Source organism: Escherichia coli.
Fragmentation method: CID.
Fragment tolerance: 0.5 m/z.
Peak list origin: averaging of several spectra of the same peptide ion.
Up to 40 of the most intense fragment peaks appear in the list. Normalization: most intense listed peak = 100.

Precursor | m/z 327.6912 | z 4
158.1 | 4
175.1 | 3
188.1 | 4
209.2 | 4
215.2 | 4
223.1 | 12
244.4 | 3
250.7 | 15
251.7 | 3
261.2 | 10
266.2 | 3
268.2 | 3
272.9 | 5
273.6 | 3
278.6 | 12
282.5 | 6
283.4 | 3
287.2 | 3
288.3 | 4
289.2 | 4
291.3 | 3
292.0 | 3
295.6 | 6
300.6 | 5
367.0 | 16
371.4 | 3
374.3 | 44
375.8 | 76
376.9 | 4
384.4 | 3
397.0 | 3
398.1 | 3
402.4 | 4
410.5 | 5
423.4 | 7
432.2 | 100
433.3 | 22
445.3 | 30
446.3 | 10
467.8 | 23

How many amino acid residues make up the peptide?
Residue count: 13.

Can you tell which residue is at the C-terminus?
Lysine, K.

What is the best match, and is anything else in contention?
AHKPGSATIALNK - 0.99

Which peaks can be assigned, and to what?
b2: 209.2
y4++: 223.1
y2: 261.2
b8-H2O++: 367.0
y3: 374.3
b8++: 375.8
b9++: 432.2
y4: 445.3
y4 iso1: 446.3
b10++: 467.8